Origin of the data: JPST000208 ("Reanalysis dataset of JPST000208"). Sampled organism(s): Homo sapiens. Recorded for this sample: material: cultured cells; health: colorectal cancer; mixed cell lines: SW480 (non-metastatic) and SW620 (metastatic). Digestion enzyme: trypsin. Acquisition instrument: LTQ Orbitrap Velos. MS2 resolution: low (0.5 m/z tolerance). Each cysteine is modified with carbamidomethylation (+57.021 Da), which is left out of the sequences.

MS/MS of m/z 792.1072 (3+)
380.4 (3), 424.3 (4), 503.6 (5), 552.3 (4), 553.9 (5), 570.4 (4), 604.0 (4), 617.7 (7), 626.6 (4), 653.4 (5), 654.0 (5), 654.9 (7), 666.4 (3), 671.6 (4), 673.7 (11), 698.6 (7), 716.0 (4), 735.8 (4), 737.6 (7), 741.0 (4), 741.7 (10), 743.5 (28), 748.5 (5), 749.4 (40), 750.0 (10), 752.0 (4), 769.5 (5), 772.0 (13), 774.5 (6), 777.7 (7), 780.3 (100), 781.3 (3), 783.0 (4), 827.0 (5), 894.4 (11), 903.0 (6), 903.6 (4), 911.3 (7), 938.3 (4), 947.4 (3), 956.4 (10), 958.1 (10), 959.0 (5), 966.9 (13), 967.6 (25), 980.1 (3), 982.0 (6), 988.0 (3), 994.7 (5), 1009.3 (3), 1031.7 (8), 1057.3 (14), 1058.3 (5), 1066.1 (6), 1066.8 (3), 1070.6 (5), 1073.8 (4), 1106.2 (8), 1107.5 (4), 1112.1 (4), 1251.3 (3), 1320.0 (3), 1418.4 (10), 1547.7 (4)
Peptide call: EVPRAPEDVIQALEEKKPTPK
Estimated confidence: almost certain, 99%
PTMs: none | Elemental formula: C105H176N28O34 | Theoretical neutral mass: 2373.2904 Da | Precursor mass error: +4.0 ppm | Explained intensity: 31% | Bonds covered: 13 of 20 | Neutral mass: 2373.300 Da | Residues whose order the peaks leave open: P3-A5, P6-D8, V9-I10, P18-T19, P20-K21
Annotated peaks: y(5) at 570.4, y(6) at 698.6, y(8) at 956.4, y(13)++ at 741.0, y(16)++ at 911.3, y(19)++ at 1073.8, y(20)+++ at 749.4, b(8) at 894.4, b(10)++ at 553.9, b(11)++ at 617.7, b(12)++ at 653.4, b(13) at 1418.4, b(14) at 1547.7, b(14)++ at 774.5, b(17)++ at 966.9, b(19)++ at 1066.1, y(5)-H2O at 552.3, b(17)-H2O++ at 958.1, b(19)-H2O++ or b(19)-NH3++ at 1057.3